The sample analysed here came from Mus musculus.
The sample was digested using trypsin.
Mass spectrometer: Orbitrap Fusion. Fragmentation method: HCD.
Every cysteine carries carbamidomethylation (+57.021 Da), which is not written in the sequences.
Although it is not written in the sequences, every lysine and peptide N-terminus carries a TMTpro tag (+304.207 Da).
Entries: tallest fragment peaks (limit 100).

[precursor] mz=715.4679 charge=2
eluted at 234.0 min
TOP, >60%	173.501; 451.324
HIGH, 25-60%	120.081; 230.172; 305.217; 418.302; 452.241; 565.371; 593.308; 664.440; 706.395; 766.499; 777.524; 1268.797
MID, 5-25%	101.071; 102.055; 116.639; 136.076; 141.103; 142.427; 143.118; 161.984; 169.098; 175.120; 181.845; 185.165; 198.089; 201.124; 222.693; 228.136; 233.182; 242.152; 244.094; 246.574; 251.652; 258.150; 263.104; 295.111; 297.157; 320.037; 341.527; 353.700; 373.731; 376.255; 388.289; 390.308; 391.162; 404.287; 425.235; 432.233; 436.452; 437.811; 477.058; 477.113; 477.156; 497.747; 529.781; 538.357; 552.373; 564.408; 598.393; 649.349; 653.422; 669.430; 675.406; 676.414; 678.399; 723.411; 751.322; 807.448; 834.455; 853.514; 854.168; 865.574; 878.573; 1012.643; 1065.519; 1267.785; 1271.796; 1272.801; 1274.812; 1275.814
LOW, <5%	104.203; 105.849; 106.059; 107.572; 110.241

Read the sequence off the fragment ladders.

Precursor at m/z 715.4679 and 2+, hence neutral mass 1428.921 Da.

Start at 19.018 (water plus a proton) and follow the y series from the C-terminus:
y1 451.324: +432.306 = K(+304.21)
y2 552.373: +101.049 = T
y3 653.422: +101.049 = T
y4 766.499: +113.077 = L/I
y5 865.574: +99.075 = V
y6 1012.643: +147.069 = F
Subtracting the last y ion from MH+: 417.29 = L/I with the terminal +304.21

b series read N-terminus first; origin at a proton (1.007):
b1 418.302: +417.295 = L/I with the terminal +304.21
b2 565.371: +147.069 = F
b3 664.440: +99.069 = V
b4 777.524: +113.084 = L/I
b5 878.573: +101.049 = T
Step from the final b ion to the whole peptide (MH+ - H2O): 533.34 = possibly K(+304.21) + T

The peptide matched here is LFVLTTK; its mass is calculated as 1428.920 Da. These steps cannot tell L from I.

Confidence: confident
Ions assigned:
imm(F) 120.081
intact tag 305.217
a1 390.308
b1 418.302
y1 451.324
y2 552.373
b2 565.371
y3 653.422
b3 664.440
y4 766.499
b4 777.524
y5 865.574
b5 878.573
y6 1012.643